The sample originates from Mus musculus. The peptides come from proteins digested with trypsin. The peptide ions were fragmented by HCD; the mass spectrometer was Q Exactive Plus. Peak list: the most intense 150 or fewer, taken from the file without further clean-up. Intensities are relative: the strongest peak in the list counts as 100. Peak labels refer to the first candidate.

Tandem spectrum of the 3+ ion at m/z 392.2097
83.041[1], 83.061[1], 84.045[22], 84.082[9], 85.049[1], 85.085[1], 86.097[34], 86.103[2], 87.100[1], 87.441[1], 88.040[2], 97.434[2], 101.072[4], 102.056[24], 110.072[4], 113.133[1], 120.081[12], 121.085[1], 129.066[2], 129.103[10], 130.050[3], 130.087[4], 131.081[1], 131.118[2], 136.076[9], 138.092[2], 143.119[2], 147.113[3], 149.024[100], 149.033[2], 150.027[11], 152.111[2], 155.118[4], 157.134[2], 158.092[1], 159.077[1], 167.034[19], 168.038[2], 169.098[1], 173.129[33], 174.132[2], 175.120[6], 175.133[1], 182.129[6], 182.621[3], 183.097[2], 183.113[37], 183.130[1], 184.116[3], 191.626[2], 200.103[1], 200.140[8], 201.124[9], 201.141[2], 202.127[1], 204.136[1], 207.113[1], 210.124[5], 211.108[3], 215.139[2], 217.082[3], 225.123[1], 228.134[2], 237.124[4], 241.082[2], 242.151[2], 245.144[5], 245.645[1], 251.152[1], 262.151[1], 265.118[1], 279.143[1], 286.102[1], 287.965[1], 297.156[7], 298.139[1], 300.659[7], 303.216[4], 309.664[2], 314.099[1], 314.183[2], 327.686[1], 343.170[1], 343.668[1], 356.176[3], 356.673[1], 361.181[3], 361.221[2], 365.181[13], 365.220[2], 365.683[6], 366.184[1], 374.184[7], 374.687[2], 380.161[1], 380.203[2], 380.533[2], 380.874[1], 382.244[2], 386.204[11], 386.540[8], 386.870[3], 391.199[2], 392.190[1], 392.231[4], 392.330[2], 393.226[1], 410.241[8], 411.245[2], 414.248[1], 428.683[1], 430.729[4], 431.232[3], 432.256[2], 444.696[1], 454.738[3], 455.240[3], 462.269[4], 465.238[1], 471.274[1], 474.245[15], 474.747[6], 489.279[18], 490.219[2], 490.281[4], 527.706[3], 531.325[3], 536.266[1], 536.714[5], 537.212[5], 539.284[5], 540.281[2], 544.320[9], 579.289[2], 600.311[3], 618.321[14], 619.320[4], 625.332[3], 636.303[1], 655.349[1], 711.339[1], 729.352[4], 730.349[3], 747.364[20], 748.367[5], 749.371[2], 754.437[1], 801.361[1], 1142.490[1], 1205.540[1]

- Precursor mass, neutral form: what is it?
  It comes to 1173.607 Da, via (m/z − 1.00728) × 3.

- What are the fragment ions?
  147.113 → y1+ +K
303.216 → y2+ +R
152.111 → y2++
432.256 → y3+ +E
489.279 → y4+ +G
245.144 → y4++
618.321 → y5+ +E
309.664 → y5++
747.364 → y6+ +E
374.184 → y6++
430.729 → y7++ +I
474.245 → y8++ +S
228.134 → b2+ +QV
129.103 → y1-H2O+
130.087 → y1-NH3+
414.248 → y3-H2O+
600.311 → y5-H2O+
300.659 → y5-H2O++
729.352 → y6-H2O+
365.181 → y6-H2O++
465.238 → y8-H2O++
210.124 → b2-H2O+
211.108 → b2-NH3+
297.156 → b3-H2O+
298.139 → b3-NH3+
410.241 → b4-H2O+
539.284 → b5-H2O+
101.072 → a1+
200.140 → a2+
386.204 → prec-H2O+++
84.045 → imm. E-H2O
84.082 → imm. K-NH3
86.097 → imm. L/I
102.056 → imm. E
85.049 → imm. E-H2O 13C
85.085 → imm. K-NH3 13C
87.100 → imm. L/I 13C
201.141 → a2+ 13C
245.645 → y4++ 13C
365.683 → y6-H2O++ 13C
366.184 → y6-H2O++ 13C2
374.687 → y6++ 13C
386.540 → prec-H2O+++ 13C
386.870 → prec-H2O+++ 13C2
411.245 → b4-H2O+ 13C
431.232 → y7++ 13C
474.747 → y8++ 13C
490.281 → y4+ 13C
619.320 → y5+ 13C
730.349 → y6-H2O+ 13C
748.367 → y6+ 13C
749.371 → y6+ 13C2

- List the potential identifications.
  QVSIEEGERK [confident, 99%]

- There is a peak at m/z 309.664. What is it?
  m/z 309.664 is identified as y5++, representing the last 5 residues (EGERK), charge 2+.